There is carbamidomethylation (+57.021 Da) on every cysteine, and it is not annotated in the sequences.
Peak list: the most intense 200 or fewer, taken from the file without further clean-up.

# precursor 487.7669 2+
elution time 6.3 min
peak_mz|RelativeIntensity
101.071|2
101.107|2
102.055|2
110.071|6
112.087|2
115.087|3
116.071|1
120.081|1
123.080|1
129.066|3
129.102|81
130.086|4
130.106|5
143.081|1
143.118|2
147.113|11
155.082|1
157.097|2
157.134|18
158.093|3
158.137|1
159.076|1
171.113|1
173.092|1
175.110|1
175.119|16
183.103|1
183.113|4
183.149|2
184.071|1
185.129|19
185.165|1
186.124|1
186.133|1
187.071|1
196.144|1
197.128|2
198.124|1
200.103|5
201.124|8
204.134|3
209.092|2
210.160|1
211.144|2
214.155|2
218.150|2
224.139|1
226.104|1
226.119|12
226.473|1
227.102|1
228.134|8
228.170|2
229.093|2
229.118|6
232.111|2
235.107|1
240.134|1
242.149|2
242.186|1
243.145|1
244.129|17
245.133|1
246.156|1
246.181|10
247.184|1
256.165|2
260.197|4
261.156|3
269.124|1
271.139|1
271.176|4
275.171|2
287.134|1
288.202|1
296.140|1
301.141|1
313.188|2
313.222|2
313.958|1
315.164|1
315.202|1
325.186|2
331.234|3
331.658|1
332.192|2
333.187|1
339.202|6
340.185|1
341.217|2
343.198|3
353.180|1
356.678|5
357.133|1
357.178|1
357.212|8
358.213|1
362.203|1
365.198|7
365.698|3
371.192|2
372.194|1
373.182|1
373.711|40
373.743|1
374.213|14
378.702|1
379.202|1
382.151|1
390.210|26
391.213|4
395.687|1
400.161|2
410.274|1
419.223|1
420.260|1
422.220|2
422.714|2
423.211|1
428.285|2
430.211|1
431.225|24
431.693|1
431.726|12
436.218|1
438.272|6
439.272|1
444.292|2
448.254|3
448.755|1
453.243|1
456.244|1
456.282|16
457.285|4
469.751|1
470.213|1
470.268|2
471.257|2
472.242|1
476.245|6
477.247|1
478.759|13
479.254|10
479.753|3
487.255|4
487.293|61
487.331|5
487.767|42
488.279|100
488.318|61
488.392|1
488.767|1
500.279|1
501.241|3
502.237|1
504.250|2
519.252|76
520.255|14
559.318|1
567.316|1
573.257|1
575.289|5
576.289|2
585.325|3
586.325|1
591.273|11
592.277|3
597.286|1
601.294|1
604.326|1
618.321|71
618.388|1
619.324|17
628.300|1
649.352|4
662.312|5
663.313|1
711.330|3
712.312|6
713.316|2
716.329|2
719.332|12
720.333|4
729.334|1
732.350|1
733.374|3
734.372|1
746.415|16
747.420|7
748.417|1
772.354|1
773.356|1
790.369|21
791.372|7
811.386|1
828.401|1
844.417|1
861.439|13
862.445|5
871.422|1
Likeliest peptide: LDKVEGSAR
Estimated probability: 0.99
Modified residues: none; Chemical formula: C40H71N13O15; Precursor error: -0.0 ppm; Cleavages seen: 8 of 8; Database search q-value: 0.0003; Taxon: Streptomyces albidoflavus; Observed mass: 973.519 Da
Marked peaks: 175.119 = y(1), 246.156 = y(2), 333.187 = y(3), 390.210 = y(4), 519.252 = y(5), 618.321 = y(6), 746.415 = y(7), 373.711 = y(7)++, 861.439 = y(8), 431.225 = y(8)++, 229.118 = b(2), 357.212 = b(3), 456.282 = b(4), 585.325 = b(5), 158.093 = y(1)-NH3, 373.182 = y(4)-NH3, 501.241 = y(5)-H2O, 601.294 = y(6)-NH3, 844.417 = y(8)-NH3, 422.220 = y(8)-H2O++, 422.714 = y(8)-NH3++, 339.202 = b(3)-H2O, 340.185 = b(3)-NH3, 438.272 = b(4)-H2O, 567.316 = b(5)-H2O, 356.678 = b(7)-NH3++, 201.124 = a(2), 428.285 = a(4), 478.759 = precursor-H2O++, 479.254 = precursor-NH3++, 487.767 = precursor++, 159.076 = internal SA, 187.071 = internal EG, 228.170 = internal KV, 244.129 = internal DK, 343.198 = internal DKV, 472.242 = internal DKVE, 101.107 = imm K, 102.055 = imm E, 112.087 = imm R-NH3, 245.133 = internal DK M+1, 357.178 = b(7)-NH3++ M+1, 358.213 = b(3) M+1, 374.213 = y(7)++ M+1, 391.213 = y(4) M+1, 423.211 = y(8)-NH3++ M+1, 431.726 = y(8)++ M+1, 439.272 = b(4)-H2O M+1, 457.285 = b(4) M+1, 479.753 = precursor-NH3++ M+1, 520.255 = y(5) M+1, 586.325 = b(5) M+1, 619.324 = y(6) M+1, 747.420 = y(7) M+1, 748.417 = y(7) M+2, 862.445 = y(8) M+1

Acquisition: Peptides were generated by digestion with trypsin. How were the spectra acquired? On Orbitrap Exploris 480, using HCD.